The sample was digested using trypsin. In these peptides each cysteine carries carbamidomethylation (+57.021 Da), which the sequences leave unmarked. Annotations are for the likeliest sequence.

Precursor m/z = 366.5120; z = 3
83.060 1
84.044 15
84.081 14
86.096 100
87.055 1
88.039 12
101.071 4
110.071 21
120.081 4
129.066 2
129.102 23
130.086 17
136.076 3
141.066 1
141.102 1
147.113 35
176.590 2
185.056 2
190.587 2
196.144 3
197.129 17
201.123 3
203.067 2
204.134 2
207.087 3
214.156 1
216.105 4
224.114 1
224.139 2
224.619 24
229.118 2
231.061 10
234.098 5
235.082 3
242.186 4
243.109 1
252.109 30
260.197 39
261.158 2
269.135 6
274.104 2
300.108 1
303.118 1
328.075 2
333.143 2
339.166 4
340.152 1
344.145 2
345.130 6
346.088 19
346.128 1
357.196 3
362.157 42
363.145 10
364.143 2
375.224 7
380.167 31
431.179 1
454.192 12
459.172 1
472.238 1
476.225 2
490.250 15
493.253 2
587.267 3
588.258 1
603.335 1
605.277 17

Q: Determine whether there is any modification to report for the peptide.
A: No modifications to list.

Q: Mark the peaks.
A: 84.044 = immonium Q-NH3; 84.081 = immonium K-NH3; 86.096 = immonium L/I; 87.055 = immonium N; 88.039 = immonium D; 101.071 = immonium Q; 110.071 = immonium H; 129.102 = y1-H2O+; 130.086 = y1-NH3+; 147.113 = y1+; 190.587 = b3++; 201.123 = int. LD-CO; 203.067 = int. DD-CO; 224.114 = a2+; 229.118 = int. LD; 231.061 = int. DD; 234.098 = b2-H2O+; 235.082 = b2-NH3+; 242.186 = y2-H2O+; 243.109 = int. NQ; 252.109 = b2+; 260.197 = y2+; 344.145 = int. LDD; 346.088 = int. DDD; 362.157 = b6++; 363.145 = b3-NH3+; 375.224 = y3+; 380.167 = b3+; 459.172 = int. LDDD; 472.238 = y4-H2O+; 476.225 = b4-NH3+; 490.250 = y4+; 493.253 = b4+; 587.267 = y5-H2O+; 605.277 = y5+

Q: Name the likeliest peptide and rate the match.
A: HNQLDDDIK
Certainty: high, 99%

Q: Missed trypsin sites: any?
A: Zero missed sites.